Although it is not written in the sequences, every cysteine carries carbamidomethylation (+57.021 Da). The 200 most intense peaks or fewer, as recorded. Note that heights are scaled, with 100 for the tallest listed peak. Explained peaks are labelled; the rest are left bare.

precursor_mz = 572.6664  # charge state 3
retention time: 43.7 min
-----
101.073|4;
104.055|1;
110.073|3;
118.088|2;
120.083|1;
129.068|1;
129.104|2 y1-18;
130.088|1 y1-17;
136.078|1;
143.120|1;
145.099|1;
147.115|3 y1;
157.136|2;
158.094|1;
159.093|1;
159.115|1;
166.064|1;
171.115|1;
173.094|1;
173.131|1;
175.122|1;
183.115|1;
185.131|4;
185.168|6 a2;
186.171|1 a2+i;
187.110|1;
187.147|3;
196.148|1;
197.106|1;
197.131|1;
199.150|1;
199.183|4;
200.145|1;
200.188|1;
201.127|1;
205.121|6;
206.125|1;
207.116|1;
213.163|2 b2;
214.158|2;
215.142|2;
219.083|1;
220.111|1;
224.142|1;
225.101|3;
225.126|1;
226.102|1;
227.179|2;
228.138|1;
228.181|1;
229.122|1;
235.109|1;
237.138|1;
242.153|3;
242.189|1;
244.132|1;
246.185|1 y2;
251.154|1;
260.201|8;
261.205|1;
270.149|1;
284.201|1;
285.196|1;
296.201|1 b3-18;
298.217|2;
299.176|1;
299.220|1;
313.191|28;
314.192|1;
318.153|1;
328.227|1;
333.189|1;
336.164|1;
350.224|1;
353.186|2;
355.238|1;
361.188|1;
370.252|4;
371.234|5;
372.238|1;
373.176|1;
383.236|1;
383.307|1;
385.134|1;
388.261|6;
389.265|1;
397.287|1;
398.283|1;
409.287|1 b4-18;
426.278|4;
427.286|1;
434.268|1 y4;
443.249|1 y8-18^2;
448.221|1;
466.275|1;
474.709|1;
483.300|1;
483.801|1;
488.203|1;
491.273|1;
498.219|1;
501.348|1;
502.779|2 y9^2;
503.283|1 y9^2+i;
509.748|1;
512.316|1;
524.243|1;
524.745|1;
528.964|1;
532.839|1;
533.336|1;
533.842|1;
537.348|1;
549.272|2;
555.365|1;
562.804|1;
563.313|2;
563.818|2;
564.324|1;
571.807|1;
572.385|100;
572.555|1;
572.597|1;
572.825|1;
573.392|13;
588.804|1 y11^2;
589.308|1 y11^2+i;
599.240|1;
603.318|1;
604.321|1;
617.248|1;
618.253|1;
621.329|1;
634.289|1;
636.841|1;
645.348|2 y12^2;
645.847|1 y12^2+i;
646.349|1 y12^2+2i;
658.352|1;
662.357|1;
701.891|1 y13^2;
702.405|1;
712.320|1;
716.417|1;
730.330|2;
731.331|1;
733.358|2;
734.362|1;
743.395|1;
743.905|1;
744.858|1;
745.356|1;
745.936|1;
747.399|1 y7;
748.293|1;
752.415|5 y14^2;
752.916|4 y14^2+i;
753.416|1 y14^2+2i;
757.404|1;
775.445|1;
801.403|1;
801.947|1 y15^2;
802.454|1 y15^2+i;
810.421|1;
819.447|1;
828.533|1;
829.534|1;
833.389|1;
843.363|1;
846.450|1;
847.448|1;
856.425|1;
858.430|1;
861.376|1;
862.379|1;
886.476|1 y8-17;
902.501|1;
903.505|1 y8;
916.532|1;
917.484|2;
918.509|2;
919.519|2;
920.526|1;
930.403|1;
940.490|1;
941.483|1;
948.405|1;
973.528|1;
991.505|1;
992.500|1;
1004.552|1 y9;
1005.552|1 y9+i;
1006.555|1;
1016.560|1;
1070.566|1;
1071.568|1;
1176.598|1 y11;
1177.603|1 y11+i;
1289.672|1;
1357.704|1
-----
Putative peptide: IVTILGDTRPTDTSVK
Match confidence: 0.99
PTMs: none
Explained intensity: 13%
Bond coverage: 11 of 15
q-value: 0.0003
Protein: Ribonuclease Z (rnz, A0A1D2LRT5)
Taxon: Brochothrix thermosphacta
Residues the ladder does not order: G6-D7, P10-D12, T13-S14

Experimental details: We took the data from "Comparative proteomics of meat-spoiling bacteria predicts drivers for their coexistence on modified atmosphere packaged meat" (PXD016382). Digestion: trypsin. These are HCD spectra acquired on Q Exactive HF-X.